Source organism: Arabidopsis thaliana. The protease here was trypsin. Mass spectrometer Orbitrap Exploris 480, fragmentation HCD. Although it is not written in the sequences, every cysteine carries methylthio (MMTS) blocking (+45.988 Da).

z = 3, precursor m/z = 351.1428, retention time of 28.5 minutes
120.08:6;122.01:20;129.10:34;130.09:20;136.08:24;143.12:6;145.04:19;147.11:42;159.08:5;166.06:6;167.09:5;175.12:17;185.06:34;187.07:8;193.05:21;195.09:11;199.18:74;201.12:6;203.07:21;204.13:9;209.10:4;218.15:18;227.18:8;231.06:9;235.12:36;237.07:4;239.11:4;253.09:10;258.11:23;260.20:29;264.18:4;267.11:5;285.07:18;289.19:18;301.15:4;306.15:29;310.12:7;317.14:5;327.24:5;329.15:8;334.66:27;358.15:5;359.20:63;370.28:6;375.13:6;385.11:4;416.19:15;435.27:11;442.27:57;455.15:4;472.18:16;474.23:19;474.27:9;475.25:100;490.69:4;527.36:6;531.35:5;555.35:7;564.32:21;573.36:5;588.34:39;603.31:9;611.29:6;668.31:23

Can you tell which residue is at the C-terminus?
R, that is, arginine.

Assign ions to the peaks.
175.12 y1 +R, 359.20 y3 +PS, 474.23 y4 +D, 611.29 y5 +H, 306.15 y5^2, 668.31 y6 +G, 334.66 y6^2, 416.19 y7^2 +Y, 490.69 y8^2 +C, 193.05 a2, 310.12 GHD internal, 358.15 YGH internal, 136.08 immonium Y

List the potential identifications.
1. ACYGHDPSR, probability 0.90

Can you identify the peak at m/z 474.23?
m/z 474.23 corresponds to y4, i.e. the last 4 residues (DPSR), charge 1+.

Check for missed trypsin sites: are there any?
There are none.